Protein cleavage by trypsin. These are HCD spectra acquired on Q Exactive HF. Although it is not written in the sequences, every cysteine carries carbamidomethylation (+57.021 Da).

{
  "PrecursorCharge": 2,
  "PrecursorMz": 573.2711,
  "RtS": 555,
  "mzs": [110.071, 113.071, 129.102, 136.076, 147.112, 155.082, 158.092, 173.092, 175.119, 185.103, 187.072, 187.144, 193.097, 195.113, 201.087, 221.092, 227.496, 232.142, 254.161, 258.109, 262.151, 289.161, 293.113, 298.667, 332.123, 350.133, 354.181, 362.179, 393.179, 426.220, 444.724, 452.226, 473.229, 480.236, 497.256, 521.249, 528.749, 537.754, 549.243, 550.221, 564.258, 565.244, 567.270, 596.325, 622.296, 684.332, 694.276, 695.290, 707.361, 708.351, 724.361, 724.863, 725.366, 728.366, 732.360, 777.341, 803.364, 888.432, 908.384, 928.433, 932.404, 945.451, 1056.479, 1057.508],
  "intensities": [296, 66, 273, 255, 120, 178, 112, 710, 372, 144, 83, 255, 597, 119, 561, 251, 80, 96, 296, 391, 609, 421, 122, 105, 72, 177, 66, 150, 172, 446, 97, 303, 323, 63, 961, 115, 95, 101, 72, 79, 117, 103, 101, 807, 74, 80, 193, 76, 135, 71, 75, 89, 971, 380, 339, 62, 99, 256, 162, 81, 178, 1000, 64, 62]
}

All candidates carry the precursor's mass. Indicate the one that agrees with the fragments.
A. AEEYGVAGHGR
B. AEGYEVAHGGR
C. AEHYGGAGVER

B

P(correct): 99%
Labelled peaks:
110.07: immonium H
136.08: immonium Y
158.09: y1-NH3
173.09: a2
175.12: y1
187.07: EG internal
193.10: GY-CO internal
201.09: b2
221.09: GY internal
232.14: y2
258.11: b3
289.16: y3
293.11: YE internal
298.67: y6 2+
332.12: EGY-H2O internal
350.13: EGY internal
354.18: y7-H2O 2+
426.22: y4
444.72: y8 2+
473.23: y9 2+
480.24: y5-NH3
497.26: y5
528.75: y10-H2O 2+
537.75: y10 2+
550.22: b5
564.26: precursor-H2O 2+
596.33: y6
707.36: y7-H2O
708.35: y7-NH3
725.37: y7
888.43: y8
928.43: y9-NH3
945.45: y9
1056.48: y10-H2O